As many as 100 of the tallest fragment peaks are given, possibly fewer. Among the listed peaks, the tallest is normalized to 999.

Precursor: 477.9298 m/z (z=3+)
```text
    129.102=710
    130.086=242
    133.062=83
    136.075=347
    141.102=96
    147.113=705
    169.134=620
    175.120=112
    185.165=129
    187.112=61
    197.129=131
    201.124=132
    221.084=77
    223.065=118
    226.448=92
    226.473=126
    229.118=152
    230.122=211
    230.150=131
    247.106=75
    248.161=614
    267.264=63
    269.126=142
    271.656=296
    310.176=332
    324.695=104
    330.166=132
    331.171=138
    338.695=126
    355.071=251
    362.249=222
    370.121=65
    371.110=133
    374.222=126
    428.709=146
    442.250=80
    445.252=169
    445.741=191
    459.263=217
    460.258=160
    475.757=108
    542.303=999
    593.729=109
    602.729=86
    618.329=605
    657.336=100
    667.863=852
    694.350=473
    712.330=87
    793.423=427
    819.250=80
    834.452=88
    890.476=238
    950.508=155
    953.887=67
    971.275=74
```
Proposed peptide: PVERPPVDPAAQR
ID confidence: secure
Close rivals: none in contention
Chemical formula: C62H102N20O19; Calculated mass: 1430.7630 Da; Mass error: +3.2 ppm; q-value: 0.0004; Observed mass: 1430.768 Da; Stretches of unproven order: E3-R4, A10-Q12
Ions assigned:
169.134,a2
175.120,y1
197.129,b2
271.656,y5(2+)
338.695,b6(2+)
445.252,y4
445.741,b8(2+)
475.757,y9(2+)
542.303,y5
618.329,y11(2+)
657.336,y6
667.863,y12(2+)
890.476,b8
950.508,y9

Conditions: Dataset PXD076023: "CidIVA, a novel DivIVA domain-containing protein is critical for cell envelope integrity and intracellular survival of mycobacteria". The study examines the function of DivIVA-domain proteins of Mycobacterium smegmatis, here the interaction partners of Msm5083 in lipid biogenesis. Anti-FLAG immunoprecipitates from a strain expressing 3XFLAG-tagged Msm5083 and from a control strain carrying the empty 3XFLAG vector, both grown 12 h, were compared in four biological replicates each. Sample conditions: organism: Mycobacterium smegmatis; material: cell lysate immunoprecipitate; treatment: anti-FLAG pull-down; time: 12 h growth. Cleaved with trypsin. The fragmentation method was HCD, and the measurements were made on orbitrap.